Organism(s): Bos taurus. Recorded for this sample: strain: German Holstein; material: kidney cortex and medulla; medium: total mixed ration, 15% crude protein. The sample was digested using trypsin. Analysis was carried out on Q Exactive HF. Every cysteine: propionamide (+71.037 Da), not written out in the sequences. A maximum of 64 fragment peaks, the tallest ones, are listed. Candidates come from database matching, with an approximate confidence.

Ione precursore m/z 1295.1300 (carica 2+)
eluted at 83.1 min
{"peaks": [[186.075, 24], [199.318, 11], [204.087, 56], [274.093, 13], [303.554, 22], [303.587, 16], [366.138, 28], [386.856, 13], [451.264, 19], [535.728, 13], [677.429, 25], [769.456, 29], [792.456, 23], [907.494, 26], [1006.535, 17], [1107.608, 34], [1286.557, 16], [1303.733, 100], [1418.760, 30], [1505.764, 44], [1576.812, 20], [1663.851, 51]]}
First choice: YSLTM(+15.99)WQSASDPVTVDDLLYIR
Chance of being right: 0.90
Modifications: oxidation on M5
Chemical formula: C116H177N27O38S
Calculated monoisotopic mass: 2588.2469 Da
Explained intensity: 62%
Cleavages seen: 10 of 21
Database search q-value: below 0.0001
Organism: Bos taurus
Precursor neutral mass: 2588.245 Da
Order taken from the database: Y1-Q7, P12-V13, T14-V15, Y20-R22
Matched peaks: 451.264 (y3) | 677.429 (y5) | 792.456 (y6) | 907.494 (y7) | 1107.608 (y9) | 1286.557 (b11) | 1303.733 (y11) | 1418.760 (y12) | 1505.764 (y13) | 1576.812 (y14) | 1663.851 (y15)